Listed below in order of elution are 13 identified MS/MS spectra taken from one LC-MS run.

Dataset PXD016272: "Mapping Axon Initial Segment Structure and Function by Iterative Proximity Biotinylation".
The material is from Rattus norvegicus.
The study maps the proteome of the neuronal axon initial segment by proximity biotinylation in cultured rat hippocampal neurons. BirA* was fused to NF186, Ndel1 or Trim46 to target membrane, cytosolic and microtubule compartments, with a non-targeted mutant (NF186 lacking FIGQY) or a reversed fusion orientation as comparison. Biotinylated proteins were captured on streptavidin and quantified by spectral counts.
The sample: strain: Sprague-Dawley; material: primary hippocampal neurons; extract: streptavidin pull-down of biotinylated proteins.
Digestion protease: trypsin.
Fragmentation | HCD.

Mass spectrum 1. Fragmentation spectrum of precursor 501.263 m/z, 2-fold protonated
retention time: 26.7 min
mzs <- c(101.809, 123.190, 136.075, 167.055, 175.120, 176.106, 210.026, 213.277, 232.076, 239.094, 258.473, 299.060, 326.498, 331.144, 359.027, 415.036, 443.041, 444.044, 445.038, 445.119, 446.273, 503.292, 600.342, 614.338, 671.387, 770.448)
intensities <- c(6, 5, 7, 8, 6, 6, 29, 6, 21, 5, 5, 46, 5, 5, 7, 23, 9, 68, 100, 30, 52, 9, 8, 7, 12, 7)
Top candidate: AC[Carbamidomethyl]VAVAGTPR (prob. 90%)
What each peak is:
y1 175.120
b2 232.076
b3 331.144
y6 600.342
y7 671.387
y8 770.448

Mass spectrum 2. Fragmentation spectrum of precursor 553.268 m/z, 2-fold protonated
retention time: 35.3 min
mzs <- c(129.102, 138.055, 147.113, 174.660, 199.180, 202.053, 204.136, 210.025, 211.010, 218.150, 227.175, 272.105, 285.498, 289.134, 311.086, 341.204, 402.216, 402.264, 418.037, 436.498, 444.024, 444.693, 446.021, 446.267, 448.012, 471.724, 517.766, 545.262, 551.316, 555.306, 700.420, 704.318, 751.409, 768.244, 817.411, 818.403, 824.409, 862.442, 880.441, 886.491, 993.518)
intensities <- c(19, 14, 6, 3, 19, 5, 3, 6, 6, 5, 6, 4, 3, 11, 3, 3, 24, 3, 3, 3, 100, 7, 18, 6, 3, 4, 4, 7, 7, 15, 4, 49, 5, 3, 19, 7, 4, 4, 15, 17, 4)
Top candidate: C[Carbamidomethyl]KIPC[Carbamidomethyl]NWK (prob. 90%)
What each peak is:
y1-H2O 129.102
y1 147.113
b2-NH3 272.105
b2 289.134
b3 402.216
y5 704.318

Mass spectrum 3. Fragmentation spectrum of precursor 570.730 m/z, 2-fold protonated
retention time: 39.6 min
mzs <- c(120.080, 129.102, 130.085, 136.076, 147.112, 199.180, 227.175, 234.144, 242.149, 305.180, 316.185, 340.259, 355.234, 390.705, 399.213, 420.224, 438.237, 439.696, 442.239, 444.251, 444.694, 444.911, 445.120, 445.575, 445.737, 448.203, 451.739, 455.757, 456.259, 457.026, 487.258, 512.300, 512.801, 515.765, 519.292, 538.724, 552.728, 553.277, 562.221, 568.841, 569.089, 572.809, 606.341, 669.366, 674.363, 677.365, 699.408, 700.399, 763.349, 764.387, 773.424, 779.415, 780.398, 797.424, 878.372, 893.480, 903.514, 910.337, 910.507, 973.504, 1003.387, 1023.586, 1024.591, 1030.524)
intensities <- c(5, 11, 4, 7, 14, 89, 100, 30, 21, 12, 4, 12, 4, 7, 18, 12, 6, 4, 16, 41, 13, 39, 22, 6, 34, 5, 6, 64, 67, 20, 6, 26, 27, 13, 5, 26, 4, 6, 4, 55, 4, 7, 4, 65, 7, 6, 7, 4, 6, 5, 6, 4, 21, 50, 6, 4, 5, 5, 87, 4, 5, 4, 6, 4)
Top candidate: M[Oxidation]DDDEVWSK (prob. 90%)
What each peak is:
y1-H2O 129.102
y1-NH3 130.085
y1 147.112
y2 234.144
y3 420.224
y7^2 439.696
y4 519.292
prec-CH4SO^2 538.724
prec-NH3^2 562.221
y6 763.349
y7 878.372

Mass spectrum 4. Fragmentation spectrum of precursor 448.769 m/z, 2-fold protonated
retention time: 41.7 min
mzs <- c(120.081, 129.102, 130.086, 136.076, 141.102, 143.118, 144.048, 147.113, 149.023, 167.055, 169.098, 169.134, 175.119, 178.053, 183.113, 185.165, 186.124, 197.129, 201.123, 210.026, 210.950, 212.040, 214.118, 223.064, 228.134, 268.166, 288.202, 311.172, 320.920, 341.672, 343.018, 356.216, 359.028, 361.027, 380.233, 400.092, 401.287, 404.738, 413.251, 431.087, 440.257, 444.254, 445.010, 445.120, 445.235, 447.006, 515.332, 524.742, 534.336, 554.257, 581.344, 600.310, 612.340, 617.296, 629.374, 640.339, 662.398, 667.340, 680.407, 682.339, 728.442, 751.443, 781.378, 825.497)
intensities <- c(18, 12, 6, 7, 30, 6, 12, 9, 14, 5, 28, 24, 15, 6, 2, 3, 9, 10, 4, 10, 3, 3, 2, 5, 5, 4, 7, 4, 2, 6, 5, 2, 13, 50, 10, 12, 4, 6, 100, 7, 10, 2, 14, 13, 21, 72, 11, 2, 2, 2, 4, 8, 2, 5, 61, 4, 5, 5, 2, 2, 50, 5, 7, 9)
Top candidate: APVNNLIR (prob. 99%)
What each peak is:
a2 141.102
b2 169.098
PV-CO internal 169.134
y1 175.119
VN-CO internal 186.124
PV internal 197.129
VN internal 214.118
NL internal 228.134
b3 268.166
y2 288.202
PVN internal 311.172
y6-NH3^2 356.216
y3 401.287
y7-NH3^2 404.738
y7^2 413.251
prec-NH3^2 440.257
y4 515.332
y5 629.374
y6 728.442
y7 825.497

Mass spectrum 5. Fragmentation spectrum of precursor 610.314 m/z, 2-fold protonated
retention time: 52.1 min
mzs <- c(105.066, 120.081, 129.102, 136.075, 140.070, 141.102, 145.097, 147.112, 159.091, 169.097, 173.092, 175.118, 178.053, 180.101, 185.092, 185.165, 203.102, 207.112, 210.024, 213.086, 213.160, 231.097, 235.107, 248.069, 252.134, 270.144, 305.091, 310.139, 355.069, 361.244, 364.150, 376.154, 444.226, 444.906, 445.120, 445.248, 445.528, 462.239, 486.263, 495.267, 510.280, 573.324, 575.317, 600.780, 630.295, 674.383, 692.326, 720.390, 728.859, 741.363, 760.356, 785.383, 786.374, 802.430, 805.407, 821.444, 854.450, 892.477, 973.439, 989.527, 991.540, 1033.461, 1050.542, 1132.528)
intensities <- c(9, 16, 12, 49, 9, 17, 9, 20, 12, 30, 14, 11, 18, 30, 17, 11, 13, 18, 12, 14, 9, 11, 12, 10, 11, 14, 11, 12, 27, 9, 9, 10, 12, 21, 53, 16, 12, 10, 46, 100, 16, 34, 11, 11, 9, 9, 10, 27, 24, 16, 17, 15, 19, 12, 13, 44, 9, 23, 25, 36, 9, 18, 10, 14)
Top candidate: ETPATFPDTIK (prob. 99%)
What each peak is:
imm. F 120.081
y1-H2O 129.102
y1 147.112
a2 203.102
b2-H2O 213.086
b2 231.097
TPA-H2O internal 252.134
TPA internal 270.144
b3-H2O 310.139
y3 361.244
y9-H2O^2 486.263
y9^2 495.267
y5 573.324
y6 720.390
y7 821.444
y8 892.477
y9 989.527

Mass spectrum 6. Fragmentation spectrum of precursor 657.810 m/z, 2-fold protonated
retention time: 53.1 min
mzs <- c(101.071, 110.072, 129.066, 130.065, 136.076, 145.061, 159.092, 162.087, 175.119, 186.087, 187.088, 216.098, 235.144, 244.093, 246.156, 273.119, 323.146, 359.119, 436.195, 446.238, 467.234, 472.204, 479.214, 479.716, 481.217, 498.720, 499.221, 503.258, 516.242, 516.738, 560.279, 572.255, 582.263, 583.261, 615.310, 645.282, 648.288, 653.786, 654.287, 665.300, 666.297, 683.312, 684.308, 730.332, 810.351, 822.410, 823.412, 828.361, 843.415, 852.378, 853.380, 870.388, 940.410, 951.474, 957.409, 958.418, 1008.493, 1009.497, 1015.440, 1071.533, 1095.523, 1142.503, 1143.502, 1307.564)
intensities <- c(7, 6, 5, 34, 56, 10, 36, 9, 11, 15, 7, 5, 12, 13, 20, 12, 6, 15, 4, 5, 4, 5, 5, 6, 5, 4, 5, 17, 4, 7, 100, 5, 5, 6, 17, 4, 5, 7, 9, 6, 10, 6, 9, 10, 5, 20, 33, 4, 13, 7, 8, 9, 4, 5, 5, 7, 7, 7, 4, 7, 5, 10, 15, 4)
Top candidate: NEDIIDPVEDR (prob. 90%)
What each peak is:
y1 175.119
a2 216.098
b2 244.093
y2-NH3 273.119
b3 359.119
b4 472.204
y5 615.310
y6 730.332
y7 843.415
y9 1071.533

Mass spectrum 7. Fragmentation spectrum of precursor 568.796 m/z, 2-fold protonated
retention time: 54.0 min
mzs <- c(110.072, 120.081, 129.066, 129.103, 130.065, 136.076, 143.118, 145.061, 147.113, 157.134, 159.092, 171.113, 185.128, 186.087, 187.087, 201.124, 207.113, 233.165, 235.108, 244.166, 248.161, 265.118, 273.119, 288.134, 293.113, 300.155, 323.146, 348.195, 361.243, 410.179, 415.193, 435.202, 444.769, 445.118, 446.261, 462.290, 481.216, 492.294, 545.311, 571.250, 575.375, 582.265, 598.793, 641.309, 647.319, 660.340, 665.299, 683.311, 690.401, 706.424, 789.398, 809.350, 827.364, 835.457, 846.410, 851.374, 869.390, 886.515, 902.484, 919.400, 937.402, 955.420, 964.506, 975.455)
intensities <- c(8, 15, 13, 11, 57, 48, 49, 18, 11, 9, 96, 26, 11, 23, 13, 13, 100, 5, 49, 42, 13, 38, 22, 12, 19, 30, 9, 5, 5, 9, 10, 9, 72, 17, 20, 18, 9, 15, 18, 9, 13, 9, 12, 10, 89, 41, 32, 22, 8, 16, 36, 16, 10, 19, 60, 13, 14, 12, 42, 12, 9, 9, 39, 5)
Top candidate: SFLEDTTVPK (prob. 90%)
What each peak is:
imm. F 120.081
y1-H2O 129.103
y1 147.113
a2 207.113
b2 235.108
y2 244.166
b3 348.195
y7 789.398
y8 902.484
Likely interfering peptide: AVEEMITITK/2 at m/z 567.81, with b2 171.113, y2 248.161, b3 300.155, y3 361.243, y4 462.290, y5 575.375, y7 835.457, y8 964.506

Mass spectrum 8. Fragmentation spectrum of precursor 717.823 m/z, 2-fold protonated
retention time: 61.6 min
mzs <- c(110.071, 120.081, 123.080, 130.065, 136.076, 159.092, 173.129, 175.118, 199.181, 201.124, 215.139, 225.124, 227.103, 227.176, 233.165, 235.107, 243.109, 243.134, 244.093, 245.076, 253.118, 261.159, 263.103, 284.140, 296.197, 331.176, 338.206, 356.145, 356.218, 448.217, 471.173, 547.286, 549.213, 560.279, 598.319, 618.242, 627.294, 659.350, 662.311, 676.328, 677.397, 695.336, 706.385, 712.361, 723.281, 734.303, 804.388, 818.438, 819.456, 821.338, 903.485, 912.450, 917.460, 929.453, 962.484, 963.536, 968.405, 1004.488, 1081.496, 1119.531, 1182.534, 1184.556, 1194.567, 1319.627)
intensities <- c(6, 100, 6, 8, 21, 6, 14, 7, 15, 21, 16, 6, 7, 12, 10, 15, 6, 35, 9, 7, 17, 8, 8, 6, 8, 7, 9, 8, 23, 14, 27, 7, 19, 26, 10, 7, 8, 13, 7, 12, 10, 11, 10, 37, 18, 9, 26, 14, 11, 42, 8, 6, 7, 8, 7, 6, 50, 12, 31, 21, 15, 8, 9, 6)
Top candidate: LLDQQNPEEDFS (prob. 90%)
What each peak is:
imm. F 120.081
a2 199.181
b2 227.176
y2-H2O 235.107
y2 253.118
PEE internal 356.145
PEED internal 471.173
b5 598.319
PEEDF internal 618.242
b6-NH3 695.336
b6 712.361
y6 723.281
b10 1182.534

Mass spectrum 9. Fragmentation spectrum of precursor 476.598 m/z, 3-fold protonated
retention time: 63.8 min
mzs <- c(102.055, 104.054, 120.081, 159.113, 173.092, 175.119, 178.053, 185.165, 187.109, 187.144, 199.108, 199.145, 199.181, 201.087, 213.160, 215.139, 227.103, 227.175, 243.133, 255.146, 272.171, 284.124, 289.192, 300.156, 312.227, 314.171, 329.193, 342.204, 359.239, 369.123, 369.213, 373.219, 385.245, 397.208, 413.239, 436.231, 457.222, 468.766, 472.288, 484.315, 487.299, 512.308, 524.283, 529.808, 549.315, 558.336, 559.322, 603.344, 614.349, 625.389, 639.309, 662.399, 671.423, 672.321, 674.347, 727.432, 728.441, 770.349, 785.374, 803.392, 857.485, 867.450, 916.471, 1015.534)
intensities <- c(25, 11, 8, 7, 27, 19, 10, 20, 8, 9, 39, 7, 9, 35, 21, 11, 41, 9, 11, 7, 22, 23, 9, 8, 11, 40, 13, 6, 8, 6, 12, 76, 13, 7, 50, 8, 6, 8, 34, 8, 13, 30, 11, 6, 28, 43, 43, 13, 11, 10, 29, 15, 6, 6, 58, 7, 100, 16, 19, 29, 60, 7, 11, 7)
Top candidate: AELVVIEDSVTPR (prob. 99%)
What each peak is:
imm. E 102.055
SV-CO internal 159.113
a2 173.092
y1 175.119
LV-CO internal 185.165
SV internal 187.109
TP internal 199.108
VV internal 199.145
b2 201.087
LV internal 213.160
EL-CO internal 215.139
EL internal 243.133
y2-NH3 255.146
y2 272.171
LVV internal 312.227
b3 314.171
ELV internal 342.204
y3 373.219
a4 385.245
b4 413.239
y4 472.288
a5 484.315
b5 512.308
y5 559.322
y11^2 614.349
b6 625.389
y6 674.347
y7-H2O 785.374
y7 803.392
y8 916.471
y9 1015.534

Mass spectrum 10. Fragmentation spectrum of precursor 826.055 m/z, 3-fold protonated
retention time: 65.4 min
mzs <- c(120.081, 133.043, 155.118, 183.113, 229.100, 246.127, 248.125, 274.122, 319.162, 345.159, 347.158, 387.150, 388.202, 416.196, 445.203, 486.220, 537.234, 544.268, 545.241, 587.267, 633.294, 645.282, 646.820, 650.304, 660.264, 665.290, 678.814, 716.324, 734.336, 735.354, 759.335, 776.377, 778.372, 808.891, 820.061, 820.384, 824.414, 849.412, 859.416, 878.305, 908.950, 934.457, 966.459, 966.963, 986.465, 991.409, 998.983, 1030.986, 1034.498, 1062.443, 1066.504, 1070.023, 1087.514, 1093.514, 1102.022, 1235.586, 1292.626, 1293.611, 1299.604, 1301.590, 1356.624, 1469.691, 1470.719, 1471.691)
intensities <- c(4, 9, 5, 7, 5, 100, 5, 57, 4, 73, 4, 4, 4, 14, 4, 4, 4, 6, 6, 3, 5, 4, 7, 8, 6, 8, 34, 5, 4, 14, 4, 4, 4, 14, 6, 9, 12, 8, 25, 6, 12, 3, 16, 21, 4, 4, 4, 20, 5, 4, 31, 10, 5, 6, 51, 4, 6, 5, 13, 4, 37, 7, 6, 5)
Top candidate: C[Carbamidomethyl]LAAEDVTFIGPDTHAIQAM[Oxidation]GDK (prob. 99%)
What each peak is:
imm. F 120.081
a1 133.043
a2 246.127
b2 274.122
y3 319.162
b3 345.159
AAED internal 387.150
a4 388.202
b4 416.196
y5 537.234
y10^2 544.268
b5 545.241
y13-CH4SO^2 646.820
y12^2 650.304
b6 660.264
y6 665.290
y13^2 678.814
y14^2 735.354
b7 759.335
y7 778.372
y15^2 808.891
prec-NH3^3 820.384
y8 849.412
y16^2 859.416
y17^2 908.950
y18-CH4SO^2 934.457
y18^2 966.459
y18^2 13C 966.963
y9 986.465
y19-CH4SO^2 998.983
y19^2 1030.986
y20-CH4SO^2 1034.498
y20^2 1066.504
y21-CH4SO^2 1070.023
y10 1087.514
y21-NH3^2 1093.514
y21^2 1102.022
y13-CH4SO 1292.626
y12 1299.604
y13 1356.624
y14 1469.691

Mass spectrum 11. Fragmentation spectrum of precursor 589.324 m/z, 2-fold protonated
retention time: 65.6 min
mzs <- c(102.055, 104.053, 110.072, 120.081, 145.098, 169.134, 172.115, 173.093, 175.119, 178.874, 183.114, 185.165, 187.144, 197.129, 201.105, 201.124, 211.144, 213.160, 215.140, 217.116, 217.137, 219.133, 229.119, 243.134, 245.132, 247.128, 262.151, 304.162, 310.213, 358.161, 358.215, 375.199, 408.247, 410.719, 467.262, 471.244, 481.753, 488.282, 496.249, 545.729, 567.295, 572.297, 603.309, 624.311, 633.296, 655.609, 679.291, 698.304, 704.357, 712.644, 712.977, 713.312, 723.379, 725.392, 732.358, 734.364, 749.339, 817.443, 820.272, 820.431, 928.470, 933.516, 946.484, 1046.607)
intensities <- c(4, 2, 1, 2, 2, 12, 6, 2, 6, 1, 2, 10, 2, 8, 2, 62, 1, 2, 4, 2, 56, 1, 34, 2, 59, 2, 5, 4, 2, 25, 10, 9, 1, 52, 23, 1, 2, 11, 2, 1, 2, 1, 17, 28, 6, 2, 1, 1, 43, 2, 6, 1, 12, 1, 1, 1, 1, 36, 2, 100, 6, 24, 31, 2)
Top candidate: MLLHQRSHR (prob. 90%)
What each peak is:
imm. M 104.053
imm. H 110.072
y1 175.119
a2 217.137
b2 245.132
b3 358.215
y6^2 410.719
y7^2 467.262
y6 820.431
y7 933.516
y8 1046.607
Likely interfering peptide: DLELTDLAER/2 at m/z 587.80, with b2 229.119, y2 304.162, b3 358.161, y3 375.199, b4 471.244, y4 488.282, b5 572.297, y5 603.309, y6 704.357, y7 817.443, y8 946.484

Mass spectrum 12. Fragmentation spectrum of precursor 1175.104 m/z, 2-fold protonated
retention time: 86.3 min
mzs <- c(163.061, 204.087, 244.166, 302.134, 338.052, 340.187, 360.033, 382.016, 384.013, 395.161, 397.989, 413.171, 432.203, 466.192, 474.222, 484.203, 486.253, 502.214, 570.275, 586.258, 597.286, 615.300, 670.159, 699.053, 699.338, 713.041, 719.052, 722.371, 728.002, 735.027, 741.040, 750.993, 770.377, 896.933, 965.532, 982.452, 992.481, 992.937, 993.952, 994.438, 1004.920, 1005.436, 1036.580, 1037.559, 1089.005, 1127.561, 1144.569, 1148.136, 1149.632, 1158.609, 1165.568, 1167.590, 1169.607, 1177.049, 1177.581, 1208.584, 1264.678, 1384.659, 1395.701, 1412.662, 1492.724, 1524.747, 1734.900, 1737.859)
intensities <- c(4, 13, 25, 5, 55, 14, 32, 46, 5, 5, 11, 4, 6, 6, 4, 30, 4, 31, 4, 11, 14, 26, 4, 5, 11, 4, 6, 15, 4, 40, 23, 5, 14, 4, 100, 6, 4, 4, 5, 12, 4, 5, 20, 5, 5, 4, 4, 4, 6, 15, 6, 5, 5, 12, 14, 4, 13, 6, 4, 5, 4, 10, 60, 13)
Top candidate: EAETALPIEMDLAPPEDVALPK (prob. 90%)
What each peak is:
y2 244.166
a3 302.134
PIE internal 340.187
b4-H2O 413.171
a5 474.222
b5-H2O 484.203
b5 502.214
PIEMD internal 586.258
b6-H2O 597.286
b6 615.300
PIEMDL internal 699.338
y9 965.532
y10 1036.580
y11 1149.632
y12 1264.678
b13 1384.659
y13 1395.701
y14 1524.747
y16 1734.900

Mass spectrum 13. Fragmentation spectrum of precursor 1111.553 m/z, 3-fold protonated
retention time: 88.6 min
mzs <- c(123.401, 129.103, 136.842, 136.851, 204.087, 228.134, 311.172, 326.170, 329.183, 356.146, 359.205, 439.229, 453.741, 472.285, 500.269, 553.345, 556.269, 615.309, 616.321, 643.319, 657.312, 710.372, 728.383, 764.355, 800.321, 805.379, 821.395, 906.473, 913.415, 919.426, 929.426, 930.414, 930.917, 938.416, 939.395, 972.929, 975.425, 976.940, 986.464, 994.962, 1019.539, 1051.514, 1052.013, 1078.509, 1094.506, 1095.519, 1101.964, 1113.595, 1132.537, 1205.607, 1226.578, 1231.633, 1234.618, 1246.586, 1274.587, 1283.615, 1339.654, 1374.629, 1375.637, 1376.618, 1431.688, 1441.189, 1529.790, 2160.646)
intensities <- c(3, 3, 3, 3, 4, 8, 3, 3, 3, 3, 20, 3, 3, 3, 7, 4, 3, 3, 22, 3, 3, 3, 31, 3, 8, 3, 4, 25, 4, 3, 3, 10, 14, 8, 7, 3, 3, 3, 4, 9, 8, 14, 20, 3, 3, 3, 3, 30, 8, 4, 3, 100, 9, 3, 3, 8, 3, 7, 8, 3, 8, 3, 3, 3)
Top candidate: VEKEEIPEESIEDIYANIPDLPSSYIPSR (prob. 90%)
What each peak is:
y4-NH3^2 228.134
IPD internal 326.170
PEE internal 356.146
y3 359.205
y8^2 453.741
y4 472.285
KEEI internal 500.269
b5 615.309
y11^2 616.321
b6-H2O 710.372
b6 728.383
b13^2 764.355
y8 906.473
b16-NH3^2 929.426
b17-NH3^2 986.464
b17^2 994.962
y9 1019.539
b18^2 1051.514
b18^2 13C 1052.013
y11 1231.633
b11 1283.615
y14 1529.790